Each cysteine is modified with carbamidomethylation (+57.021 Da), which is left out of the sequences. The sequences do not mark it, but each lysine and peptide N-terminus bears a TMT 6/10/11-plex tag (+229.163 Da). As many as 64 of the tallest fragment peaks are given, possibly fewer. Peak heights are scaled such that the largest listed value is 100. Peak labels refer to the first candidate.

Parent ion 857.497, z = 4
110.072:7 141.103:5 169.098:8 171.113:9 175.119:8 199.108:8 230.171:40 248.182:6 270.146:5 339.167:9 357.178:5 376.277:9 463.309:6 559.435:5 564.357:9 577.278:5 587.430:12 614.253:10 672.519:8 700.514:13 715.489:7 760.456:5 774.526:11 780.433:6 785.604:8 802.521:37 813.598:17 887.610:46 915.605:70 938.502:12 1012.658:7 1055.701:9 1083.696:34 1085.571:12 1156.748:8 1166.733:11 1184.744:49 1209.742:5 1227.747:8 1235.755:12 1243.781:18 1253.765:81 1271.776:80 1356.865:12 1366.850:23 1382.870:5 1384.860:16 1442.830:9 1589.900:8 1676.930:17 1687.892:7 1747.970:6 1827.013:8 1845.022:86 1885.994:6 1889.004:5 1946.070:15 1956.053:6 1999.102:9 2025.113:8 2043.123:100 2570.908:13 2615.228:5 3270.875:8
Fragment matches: 376.277: y1 +K; 463.309: y2 +S; 564.357: y3 +T; 780.433: y5 +SE; 938.502: y7 +GT; 1085.571: y8 +F; 1442.830: y9 +K; 1589.900: y10 +F; 1676.930: y11 +S; 1747.970: y12 +A; 1845.022: y13 +P; 1946.070: y14 +T; 2043.123: y15 +P; 587.430: b1 +K; 715.489: b2 +Q; 802.521: b3 +S; 915.605: b4 +L; 1012.658: b5 +P; 1083.696: b6 +A; 1184.744: b7 +T; 1271.776: b8 +S; 1384.860: b9 +I; 1827.013: y13-H2O; 2025.113: y15-H2O; 1166.733: b7-H2O; 1253.765: b8-H2O; 1366.850: b9-H2O; 559.435: a1; 774.526: a3; 887.610: a4; 1055.701: a6; 1156.748: a7; 1243.781: a8; 1356.865: a9; 141.103: int(PA-CO); 169.098: int(PA); 171.113: int(PT-CO); 199.108: int(PT); 270.146: int(PAT); 357.178: int(PATS); 760.456: int(PASFK); 230.171: whole tag
Candidates:
1. KQSLPATSIPTPASFKFGTSETSK - very high, 99%
Modifications: only the fixed ones; Explained intensity: 84%; Bond coverage: 21 of 23; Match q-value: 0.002; From protein: E3 SUMO-protein ligase RanBP2 (RANBP2, P49792); Protein positions: 1507-1530; Taxon: Homo sapiens; Observed mass: 3425.959 Da; Residues the ladder does not order: G18-T19, S20-E21

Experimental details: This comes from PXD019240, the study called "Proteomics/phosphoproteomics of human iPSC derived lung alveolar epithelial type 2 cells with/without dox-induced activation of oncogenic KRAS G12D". Species sampled: Homo sapiens. Conditions of this sample: strain: iPSC line with NKX2-1 GFP and SFTPC tdTomato reporters; material: iPSC-derived alveolar epithelial type 2 cells; genotype: doxycycline-inducible KRAS G12D in AAVS1; extract: whole proteome; tmt mix: doxycycline vs vehicle. Proteins were cut into peptides with trypsin. Spectra from Q Exactive HF-X. Multiply charged fragments may be listed at their singly charged m/z, since the data were charge-deconvoluted.